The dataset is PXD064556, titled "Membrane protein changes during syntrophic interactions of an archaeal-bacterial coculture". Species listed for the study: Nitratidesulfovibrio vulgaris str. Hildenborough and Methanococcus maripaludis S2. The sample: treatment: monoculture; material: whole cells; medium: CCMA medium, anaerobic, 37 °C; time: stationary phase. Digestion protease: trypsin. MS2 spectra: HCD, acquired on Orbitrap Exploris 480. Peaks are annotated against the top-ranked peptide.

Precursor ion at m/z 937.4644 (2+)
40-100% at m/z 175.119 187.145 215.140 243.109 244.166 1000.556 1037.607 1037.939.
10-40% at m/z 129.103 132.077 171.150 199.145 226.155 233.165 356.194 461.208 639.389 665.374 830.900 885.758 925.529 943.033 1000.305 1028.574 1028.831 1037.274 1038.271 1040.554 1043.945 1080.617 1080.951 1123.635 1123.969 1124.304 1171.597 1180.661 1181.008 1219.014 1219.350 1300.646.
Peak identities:
187.15	a2
244.17	y2
215.14	b2
129.10	y1-H2O
1171.60	y10
1300.65	y11
461.21	b4
665.37	y6
1040.55	y9
925.53	y8
226.16	y2-H2O
Rank 1: TIMDLEMDFLHNGLPK
Conf.: 0.99
Next best: n/a
Modifications: none
Molecular formula: C83H132N20O25S2
Theoretical neutral mass: 1872.9114 Da
Intensity explained: 37%
Backbone bonds with an ion: 8 of 15
Organism: Methanococcus maripaludis
Stretches of unproven order: T1-I2, M3-D4, F9-L10, H11-L14, P15-K16